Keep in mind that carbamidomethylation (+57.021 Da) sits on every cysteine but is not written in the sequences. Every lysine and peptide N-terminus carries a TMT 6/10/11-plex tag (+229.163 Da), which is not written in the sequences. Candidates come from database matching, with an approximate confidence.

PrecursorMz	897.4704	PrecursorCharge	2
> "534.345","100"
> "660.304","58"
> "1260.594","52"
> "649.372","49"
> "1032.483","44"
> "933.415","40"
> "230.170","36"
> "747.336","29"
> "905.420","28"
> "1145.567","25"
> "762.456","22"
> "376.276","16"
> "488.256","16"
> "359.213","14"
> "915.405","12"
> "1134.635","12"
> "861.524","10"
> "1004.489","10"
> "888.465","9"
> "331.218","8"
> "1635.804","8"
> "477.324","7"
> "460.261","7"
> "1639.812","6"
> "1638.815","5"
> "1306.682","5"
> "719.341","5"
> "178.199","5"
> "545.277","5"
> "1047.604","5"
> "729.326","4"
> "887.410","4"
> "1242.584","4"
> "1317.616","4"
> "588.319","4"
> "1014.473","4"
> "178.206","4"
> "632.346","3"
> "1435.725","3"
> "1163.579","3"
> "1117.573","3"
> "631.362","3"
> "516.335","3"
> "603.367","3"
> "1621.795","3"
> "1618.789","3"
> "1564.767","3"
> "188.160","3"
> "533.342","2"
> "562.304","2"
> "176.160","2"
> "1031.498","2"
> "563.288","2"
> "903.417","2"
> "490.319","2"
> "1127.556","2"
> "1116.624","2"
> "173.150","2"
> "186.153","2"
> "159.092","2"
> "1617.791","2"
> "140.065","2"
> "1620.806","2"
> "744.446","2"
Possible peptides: {"EEGDSWVLN(+0.98)GTK": 0.99}
PTMs: deamidation on N9
Molecular formula: C73[13C]8H126N16[15N]2O27
Theoretical neutral mass: 1792.9249 Da
Precursor mass error: +0.8 ppm
Explained intensity: 90%
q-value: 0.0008
Protein: Short-chain specific acyl-CoA dehydrogenase, mitochondrial (Acads, Q07417)
Fragment ions: 159.092: imm(W) | 230.170: intact tag | 331.218: a1 | 359.213: b1 | 376.276: y1 | 460.261: a2 | 477.324: y2 | 488.256: b2 | 516.335: y3-H2O | 534.345: y3 | 545.277: b3 | 631.362: y4-H2O | 632.346: y4-NH3 | 649.372: y4 | 660.304: b4 | 719.341: a5 | 729.326: b5-H2O | 744.446: y5-H2O | 747.336: b5 | 762.456: y5 | 861.524: y6 | 888.465: precursor-H2O 2+ | 905.420: a6 | 915.405: b6-H2O | 933.415: b6 | 1004.489: a7 | 1014.473: b7-H2O | 1032.483: b7 | 1047.604: y7 | 1116.624: y8-H2O | 1117.573: a8 | 1127.556: b8-H2O | 1134.635: y8 | 1145.567: b8 | 1242.584: b9-H2O | 1260.594: b9 | 1306.682: y10 | 1317.616: b10 | 1435.725: y11

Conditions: Source organism: Mus musculus. Experimental condition: run type: fraction series; material: liver; genotype: Hlcs floxed; time: 24 h fasted; tmt mix: eGFP-injected control and iCre-injected Hlcs liver knockout; fraction: 19. The proteins underwent trypsin digestion. Precursors were fragmented using HCD; instrument: Orbitrap Fusion Lumos.